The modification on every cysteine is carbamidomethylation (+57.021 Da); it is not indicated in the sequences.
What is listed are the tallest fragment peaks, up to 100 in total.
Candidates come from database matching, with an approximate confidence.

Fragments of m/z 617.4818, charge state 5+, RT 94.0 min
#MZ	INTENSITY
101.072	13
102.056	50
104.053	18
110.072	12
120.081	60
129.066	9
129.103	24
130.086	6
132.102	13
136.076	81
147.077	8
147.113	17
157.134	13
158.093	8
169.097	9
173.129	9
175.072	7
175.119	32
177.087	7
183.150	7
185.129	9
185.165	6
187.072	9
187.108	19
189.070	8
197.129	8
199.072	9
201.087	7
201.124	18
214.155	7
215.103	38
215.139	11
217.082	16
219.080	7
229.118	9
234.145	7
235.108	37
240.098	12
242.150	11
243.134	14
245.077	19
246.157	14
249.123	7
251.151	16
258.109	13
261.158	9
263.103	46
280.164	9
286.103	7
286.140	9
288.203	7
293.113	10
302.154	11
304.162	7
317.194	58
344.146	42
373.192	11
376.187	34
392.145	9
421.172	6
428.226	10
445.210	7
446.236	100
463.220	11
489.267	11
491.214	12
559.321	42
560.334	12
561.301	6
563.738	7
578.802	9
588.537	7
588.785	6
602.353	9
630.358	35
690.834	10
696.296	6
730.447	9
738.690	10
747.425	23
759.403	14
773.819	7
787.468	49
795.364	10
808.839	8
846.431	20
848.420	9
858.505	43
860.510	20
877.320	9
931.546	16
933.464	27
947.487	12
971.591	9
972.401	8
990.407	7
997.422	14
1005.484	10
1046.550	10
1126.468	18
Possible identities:
1. VDEFPLCGHMVSDEYEQLSSEALEAAR via the M+1 peak, 75%
2. VDEFPLCGHMVSDEYEQ[+0.9840]LSSEALEAAR, 10%
The 1 Da shift has two readings: isotope or deamidation.
From protein: Large ribosomal subunit protein uL16 (RPL10, P27635)
Protein's organism: Homo sapiens
Measured neutral mass: 3082.373 Da (M+1 peak)
Matched peaks for the leading candidate:
Imm-Q: 101.072
Imm-E: 102.056
Imm-M: 104.053
Imm-H: 110.072
Imm-F: 120.081
Imm-Y: 136.076
SS-CO internal: 147.077
AL-CO internal: 157.134
y1-NH3: 158.093
LS-CO internal: 173.129
SS internal: 175.072
y1: 175.119
AL internal: 185.129
a2: 187.108
SE-H2O internal: 199.072
EA internal: 201.087
LS internal: 201.124
QL-CO internal: 214.155
b2: 215.103
LE-CO internal: 215.139
SE internal: 217.082
EQ-H2O internal: 240.098
QL internal: 242.150
LE internal: 243.134
DE internal: 245.077
y2: 246.157
EQ internal: 258.109
y5++: 280.164
EY internal: 293.113
y3: 317.194
b3: 344.146
DEF internal: 392.145
YEQ internal: 421.172
y4-H2O: 428.226
y4: 446.236
a4: 463.220
b4: 491.214
y5: 559.321
y11-H2O++: 578.802
y6: 630.358
PLCGHM internal: 696.296
y7: 759.403
b14++: 808.839
y8: 846.431
y9: 933.464
y10: 1046.550

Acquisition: The sample material stems from Homo sapiens. Sample conditions: material: kidney tissue; method: LC-MS/MS, Q Exactive HF. Proteins were subjected to digestion with trypsin. Fragment ions were generated by HCD.